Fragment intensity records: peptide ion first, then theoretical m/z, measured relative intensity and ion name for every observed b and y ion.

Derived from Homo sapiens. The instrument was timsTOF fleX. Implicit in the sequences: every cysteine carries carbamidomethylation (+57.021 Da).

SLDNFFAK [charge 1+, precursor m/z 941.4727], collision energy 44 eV
365.218 47 y3
512.287 50 y4
577.262 81 b5
626.330 65 y5
741.357 55 y6
795.367 45 b7
854.441 100 y7

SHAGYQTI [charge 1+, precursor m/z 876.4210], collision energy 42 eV
225.098 84 b2
296.135 55 b3
353.157 61 b4
361.208 66 y3
516.220 49 b5
644.279 100 b6
652.330 71 y6
745.326 56 b7
789.389 62 y7

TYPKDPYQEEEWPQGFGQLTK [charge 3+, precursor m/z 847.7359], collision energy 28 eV
361.245 44 y3
488.267 100 y9++
546.325 39 y5
561.759 34 b9++
581.306 35 y10++
605.293 17 b5
626.280 23 b10++
645.828 55 y11++
690.801 36 b11++
750.414 48 y7
774.870 44 y13++
783.841 45 b12++
832.367 48 b13++
878.473 30 y8
920.431 36 y15++
975.526 43 y9
998.442 34 b16++
1090.982 14 b18++
1139.045 33 y19++
1147.524 32 b19++
1161.605 7 y10
1251.553 41 b10
1290.648 5 y11
1380.595 30 b11
1566.675 18 b12

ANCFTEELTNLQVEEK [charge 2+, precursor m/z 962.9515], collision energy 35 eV
276.155 67 y2
346.118 29 b3
405.198 68 y3
493.186 47 b4
504.266 87 y4
594.234 68 b5
632.325 54 y5
745.409 38 y6
852.319 34 b7
859.452 83 y7
960.500 37 y8
965.403 100 b8
1066.451 40 b9
1073.584 49 y9
1180.494 51 b10
1202.626 70 y10
1293.578 65 b11
1331.669 20 y11
1421.637 43 b12
1432.717 9 y12

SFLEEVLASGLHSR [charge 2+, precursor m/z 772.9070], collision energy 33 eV
235.108 51 b2
262.151 29 y2
348.192 60 b3
399.210 6 y3
477.234 63 b4
569.315 51 y5
606.277 39 b5
656.347 100 y6
705.345 41 b6
727.385 86 y7
818.429 24 b7
840.469 68 y8
889.467 34 b8
939.537 70 y9
976.499 8 b9
1033.520 20 b10
1068.580 44 y10
1146.604 17 b11
1197.622 17 y11
1283.663 15 b12
1310.706 39 y12

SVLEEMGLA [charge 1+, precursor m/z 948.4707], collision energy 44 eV
429.234 72 b4
520.244 21 y5
558.277 79 b5
649.286 66 y6
689.317 86 b6
746.339 100 b7
859.423 55 b8

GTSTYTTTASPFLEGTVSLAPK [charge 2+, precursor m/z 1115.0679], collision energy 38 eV
244.166 76 y2
315.203 75 y3
515.319 52 y5
611.267 97 b6
712.315 54 b7
772.456 100 y8
813.362 34 b8
884.400 60 b9
901.499 29 y9
971.432 26 b10
1014.583 45 y10
1215.553 44 b12
1258.704 52 y12
1328.637 41 b13
1345.736 30 y13
1618.869 25 y16

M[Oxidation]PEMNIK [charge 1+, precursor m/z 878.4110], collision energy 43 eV
374.138 62 b3
374.240 12 y3
505.280 100 y4
619.221 83 b5
634.323 53 y5
731.376 66 y6
732.305 77 b6

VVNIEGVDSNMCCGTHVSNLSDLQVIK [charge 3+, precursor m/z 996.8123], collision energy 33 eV
555.314 40 b5
711.404 79 b7
802.467 55 y7
835.930 66 y15++
1082.003 100 y19++
1139.517 78 y20++
1189.051 91 y21++
1217.562 93 y22++
1282.083 43 y23++

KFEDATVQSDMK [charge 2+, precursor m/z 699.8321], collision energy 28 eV
405.213 87 b3
692.325 53 b6
707.339 62 y6
791.393 80 b7
808.387 100 y7
879.424 26 y8
1121.511 49 b10
1252.551 64 b11
1270.562 52 y11

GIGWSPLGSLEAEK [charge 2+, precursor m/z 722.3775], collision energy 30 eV
228.134 26 b3
414.214 91 b4
501.246 86 b5
589.319 56 y5
676.351 42 y6
711.382 23 b7
733.373 100 y7
846.457 33 y8
855.436 30 b9
943.509 86 y9
968.520 46 b10
1030.542 69 y10
1097.563 29 b11
1168.600 21 b12
1216.621 7 y11
1273.642 35 y12

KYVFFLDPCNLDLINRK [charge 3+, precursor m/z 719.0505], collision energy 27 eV
292.166 52 b2
505.771 52 b8++
530.341 19 y4
538.302 54 b4
621.835 50 y10++
643.425 8 y5
685.371 41 b5
699.350 63 b11++
735.890 82 y12++
756.863 75 b12++
798.455 44 b6
882.959 53 y14++
913.482 50 b7
932.493 100 y15++
985.579 81 y8
1010.535 33 b8
1014.025 43 y16++